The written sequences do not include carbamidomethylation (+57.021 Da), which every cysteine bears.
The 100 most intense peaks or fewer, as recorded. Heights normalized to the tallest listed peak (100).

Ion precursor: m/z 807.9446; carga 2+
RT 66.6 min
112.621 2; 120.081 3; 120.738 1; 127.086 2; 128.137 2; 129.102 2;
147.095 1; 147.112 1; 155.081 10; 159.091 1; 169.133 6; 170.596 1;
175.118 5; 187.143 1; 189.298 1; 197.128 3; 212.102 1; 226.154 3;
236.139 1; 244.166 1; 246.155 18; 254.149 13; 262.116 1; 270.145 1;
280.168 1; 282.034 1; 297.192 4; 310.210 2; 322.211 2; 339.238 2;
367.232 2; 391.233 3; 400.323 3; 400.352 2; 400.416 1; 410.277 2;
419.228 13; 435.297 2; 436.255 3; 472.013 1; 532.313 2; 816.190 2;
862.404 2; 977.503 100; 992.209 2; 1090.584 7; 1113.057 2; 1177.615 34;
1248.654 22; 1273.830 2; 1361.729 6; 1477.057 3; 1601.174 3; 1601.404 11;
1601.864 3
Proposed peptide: GPVLASLPATFTVDAR
How sure: high
Chemical formula: C73H119N19O22
Monoisotopic mass: 1613.8777 Da
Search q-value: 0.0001
Stretches of unproven order: G1-P2, P8-D14
Identified fragments:
imm F 120.081
a2 127.086
b2 155.081
internal-PV-CO 169.133
y1 175.118
internal-PV 197.128
a3 226.154
b3-H2O 236.139
y2 246.155
b3 254.149
internal-PAT 270.145
internal-PVL 310.210
a4 339.238
b4 367.232
y9 977.503
y10 1090.584
y11 1177.615
y12 1248.654
y13 1361.729

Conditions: The sample was prepared from Schistosoma mansoni. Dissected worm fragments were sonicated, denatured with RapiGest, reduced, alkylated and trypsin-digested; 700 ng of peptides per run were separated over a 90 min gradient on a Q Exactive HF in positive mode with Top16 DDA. Experimental condition: material: esophageal fragment of adult worm; time: adult, 45 days after mouse infection. Digestion: trypsin. Analysis was carried out on Q Exactive HF.